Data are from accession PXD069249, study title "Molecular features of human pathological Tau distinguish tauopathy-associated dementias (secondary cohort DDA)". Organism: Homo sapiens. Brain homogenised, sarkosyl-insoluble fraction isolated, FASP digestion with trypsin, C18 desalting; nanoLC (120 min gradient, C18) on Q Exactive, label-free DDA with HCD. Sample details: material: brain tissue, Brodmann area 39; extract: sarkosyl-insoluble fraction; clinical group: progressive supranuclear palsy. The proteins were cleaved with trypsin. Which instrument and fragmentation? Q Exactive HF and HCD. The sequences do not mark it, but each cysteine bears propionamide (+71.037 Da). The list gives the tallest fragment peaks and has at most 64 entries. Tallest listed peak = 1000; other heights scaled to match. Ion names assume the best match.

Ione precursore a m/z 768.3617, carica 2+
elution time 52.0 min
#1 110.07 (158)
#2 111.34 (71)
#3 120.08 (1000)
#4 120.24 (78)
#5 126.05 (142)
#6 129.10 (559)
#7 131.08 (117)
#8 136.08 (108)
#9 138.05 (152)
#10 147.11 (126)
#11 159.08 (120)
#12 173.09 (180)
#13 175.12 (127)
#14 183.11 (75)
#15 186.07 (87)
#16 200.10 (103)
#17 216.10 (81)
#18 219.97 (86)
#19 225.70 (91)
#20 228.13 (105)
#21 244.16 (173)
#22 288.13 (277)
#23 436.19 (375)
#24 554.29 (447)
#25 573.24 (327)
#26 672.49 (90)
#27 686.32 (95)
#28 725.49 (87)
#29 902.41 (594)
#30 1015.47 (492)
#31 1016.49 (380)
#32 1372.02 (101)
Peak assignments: 110.07 (Imm-H) | 120.08 (Imm-F) | 129.10 (y1-H2O) | 131.08 (a2) | 147.11 (y1) | 159.08 (b2) | 216.10 (int(SQ)) | 288.13 (b3-H2O) | 436.19 (y3) | 573.24 (y4) | 686.32 (y5) | 902.41 (y7)
Suggested sequence: GTFSQLSELHCDK
Confidence: 99%
PTMs: only the fixed ones
Elemental formula: C65H102N18O23S
Share of listed intensity explained: 55%
Bonds covered: 6 of 12
Protein match: Hemoglobin subunit delta (HBD, P02042)
Precursor neutral mass: 1534.709 Da